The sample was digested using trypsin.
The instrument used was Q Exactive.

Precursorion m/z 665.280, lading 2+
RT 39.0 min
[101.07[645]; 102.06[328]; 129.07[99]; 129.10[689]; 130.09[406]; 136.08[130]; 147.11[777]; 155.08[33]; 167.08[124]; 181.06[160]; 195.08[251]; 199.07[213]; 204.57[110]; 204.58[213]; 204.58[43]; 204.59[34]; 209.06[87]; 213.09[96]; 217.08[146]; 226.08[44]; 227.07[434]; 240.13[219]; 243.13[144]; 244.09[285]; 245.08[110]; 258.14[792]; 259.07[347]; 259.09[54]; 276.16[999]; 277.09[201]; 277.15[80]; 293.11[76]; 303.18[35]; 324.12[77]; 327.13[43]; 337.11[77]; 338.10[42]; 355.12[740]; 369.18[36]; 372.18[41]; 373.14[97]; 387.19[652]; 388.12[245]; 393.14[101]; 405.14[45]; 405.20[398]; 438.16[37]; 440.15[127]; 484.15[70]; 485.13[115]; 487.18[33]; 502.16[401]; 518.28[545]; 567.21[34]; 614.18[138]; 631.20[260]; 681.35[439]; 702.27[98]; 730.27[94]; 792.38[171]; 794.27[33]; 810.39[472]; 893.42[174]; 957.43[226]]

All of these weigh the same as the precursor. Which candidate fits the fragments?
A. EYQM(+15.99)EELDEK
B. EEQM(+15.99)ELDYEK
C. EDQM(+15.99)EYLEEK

C
Matching the b and y ions to the spectrum gives 3 for A, 3 for B and 9 for C.

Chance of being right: 0.99
Fragment ions: y1 (147.11) | y2 (276.16) | y3 (405.20) | y4 (518.28) | y5 (681.35) | y6 (810.39) | y7 (957.43) | b2 (245.08) | b3 (373.14) | y1-H2O (129.10) | y1-NH3 (130.09) | y2-H2O (258.14) | y3-H2O (387.19) | y6-H2O (792.38) | y7-CH4SO (893.42) | b2-H2O (227.07) | b3-H2O (355.12) | b4-H2O (502.16) | b5-H2O (631.20) | b6-H2O (794.27) | a1 (102.06) | a2 (217.08) | internal LE (243.13) | internal DQ (244.09) | internal M(+15.99)E-H2O (259.07) | internal EE (259.09) | internal M(+15.99)E (277.09) | internal YL (277.15) | internal EY (293.11) | internal LEE (372.18) | internal QM(+15.99)E (405.14) | internal M(+15.99)EY (440.15) | Q immonium (101.07) | Y immonium (136.08)